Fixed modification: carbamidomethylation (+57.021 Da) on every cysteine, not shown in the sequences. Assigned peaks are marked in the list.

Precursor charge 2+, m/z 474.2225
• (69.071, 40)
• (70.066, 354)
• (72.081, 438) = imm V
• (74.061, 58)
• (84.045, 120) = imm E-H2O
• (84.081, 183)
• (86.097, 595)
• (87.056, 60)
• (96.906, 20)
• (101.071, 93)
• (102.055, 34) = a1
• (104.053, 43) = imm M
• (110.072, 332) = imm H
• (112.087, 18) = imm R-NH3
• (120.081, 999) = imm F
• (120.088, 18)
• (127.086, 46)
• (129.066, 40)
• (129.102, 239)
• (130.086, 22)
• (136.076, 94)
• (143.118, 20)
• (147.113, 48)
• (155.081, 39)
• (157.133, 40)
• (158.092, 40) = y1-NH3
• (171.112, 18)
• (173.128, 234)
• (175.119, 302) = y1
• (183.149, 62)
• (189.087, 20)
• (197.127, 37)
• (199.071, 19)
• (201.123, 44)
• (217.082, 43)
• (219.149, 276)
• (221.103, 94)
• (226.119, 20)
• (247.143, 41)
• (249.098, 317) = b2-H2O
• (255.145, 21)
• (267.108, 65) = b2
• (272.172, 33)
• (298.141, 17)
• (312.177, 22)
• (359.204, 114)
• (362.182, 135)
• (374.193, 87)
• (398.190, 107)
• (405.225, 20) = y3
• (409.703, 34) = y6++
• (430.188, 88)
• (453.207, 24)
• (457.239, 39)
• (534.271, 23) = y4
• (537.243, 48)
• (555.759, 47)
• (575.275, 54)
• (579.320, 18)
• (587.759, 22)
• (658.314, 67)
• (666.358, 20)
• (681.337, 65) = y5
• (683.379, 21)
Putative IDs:
- EHFEVMR 98%
PTMs: none; Intensity explained: 42%; Cleavages seen: 5 of 6; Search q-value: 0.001; Measured neutral mass: 946.430 Da; Stretches of unproven order: V5-M6

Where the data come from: The peptides come from proteins digested with trypsin. Tandem mass spectra were obtained on Q Exactive by means of HCD fragmentation.